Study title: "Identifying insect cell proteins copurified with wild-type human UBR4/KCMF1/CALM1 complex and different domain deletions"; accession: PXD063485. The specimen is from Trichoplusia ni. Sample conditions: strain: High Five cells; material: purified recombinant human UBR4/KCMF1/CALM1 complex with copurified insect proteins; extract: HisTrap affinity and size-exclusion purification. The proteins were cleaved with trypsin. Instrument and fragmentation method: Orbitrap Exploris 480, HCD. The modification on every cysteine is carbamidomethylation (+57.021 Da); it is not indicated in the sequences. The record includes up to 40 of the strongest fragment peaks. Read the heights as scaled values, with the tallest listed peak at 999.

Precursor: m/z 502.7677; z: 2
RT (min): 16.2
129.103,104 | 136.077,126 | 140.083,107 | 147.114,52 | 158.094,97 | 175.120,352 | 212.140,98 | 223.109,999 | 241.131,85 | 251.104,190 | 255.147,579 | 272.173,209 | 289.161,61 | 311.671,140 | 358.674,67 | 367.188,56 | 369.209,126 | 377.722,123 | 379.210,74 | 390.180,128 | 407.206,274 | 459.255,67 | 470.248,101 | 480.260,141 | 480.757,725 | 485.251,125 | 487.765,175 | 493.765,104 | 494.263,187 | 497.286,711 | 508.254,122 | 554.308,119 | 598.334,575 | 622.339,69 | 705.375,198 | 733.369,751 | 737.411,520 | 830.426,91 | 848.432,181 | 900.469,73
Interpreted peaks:
mz,ion
175.120,y1
272.173,y2
497.286,y4
598.334,y5
377.722,y6^2
459.255,y7^2
251.104,b2
407.206,b3
508.254,b4
733.369,b6
367.188,b6^2
830.426,b7
158.094,y1-NH3
255.147,y2-NH3
480.260,y4-NH3
737.411,y6-NH3
369.209,y6-NH3^2
900.469,y7-NH3
390.180,b3-NH3
358.674,b6-NH3^2
223.109,a2
379.210,a3
705.375,a6
493.765,precursor-H2O^2
136.077,Imm-Y
Candidates:
* SYRTPQPR (99%)
Mods: none
Error: +0.9 ppm
Bond coverage: 6 of 7
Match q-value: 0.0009
Measured neutral mass: 1003.521 Da
Order not shown by the fragments: P5-Q6